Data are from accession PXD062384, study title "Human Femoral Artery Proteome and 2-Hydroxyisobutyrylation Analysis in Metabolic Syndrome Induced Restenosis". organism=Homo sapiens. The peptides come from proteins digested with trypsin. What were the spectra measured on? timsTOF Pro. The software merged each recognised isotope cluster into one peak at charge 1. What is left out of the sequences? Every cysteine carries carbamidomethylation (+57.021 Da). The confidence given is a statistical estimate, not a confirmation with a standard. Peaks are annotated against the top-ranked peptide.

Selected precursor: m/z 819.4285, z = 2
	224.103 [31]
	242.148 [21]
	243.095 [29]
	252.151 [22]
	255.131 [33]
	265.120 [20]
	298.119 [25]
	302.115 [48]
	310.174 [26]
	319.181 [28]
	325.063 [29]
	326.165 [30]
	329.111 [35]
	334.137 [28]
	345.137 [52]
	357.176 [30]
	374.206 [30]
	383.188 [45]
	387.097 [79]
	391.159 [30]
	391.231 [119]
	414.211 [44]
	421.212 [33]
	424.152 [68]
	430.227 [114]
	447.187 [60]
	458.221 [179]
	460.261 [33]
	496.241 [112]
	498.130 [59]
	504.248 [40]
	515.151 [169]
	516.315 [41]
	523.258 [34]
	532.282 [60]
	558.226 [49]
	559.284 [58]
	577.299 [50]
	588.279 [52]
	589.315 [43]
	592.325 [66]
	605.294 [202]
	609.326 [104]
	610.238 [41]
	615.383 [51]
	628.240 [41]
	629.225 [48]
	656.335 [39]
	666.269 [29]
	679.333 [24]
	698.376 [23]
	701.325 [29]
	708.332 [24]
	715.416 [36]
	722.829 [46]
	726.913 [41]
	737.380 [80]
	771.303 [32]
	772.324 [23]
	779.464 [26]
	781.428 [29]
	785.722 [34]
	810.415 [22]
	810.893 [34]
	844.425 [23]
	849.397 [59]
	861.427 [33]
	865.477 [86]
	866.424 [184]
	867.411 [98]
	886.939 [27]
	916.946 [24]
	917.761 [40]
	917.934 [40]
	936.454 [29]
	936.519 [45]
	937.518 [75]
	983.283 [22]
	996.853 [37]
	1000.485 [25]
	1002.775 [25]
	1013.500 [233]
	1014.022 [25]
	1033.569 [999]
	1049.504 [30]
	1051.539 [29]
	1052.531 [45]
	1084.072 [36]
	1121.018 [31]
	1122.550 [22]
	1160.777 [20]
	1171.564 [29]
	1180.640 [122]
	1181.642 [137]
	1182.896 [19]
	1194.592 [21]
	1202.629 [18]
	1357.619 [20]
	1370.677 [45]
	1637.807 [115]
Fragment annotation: y9 (1033.569), b6 (605.294), b5 (458.221), y10+i (1181.642), y10 (1180.640), a5 (430.227), y7 (865.477), b4 (345.137), y5 (615.383), a6 (577.299), y8 (936.519), y4 (516.315), ASYV internal (421.212), b11 (1122.550)
Candidates, best first: {"GETGLFPASYVEIVR": "high"}
Theoretical neutral mass: 1636.8461 Da
Share of listed intensity explained: 35%
Bond coverage: 7 of 14
Source protein: Sorting nexin-33 (SNX33, Q8WV41)
Location: 46-60
Organism: Homo sapiens
Observed mass: 1636.842 Da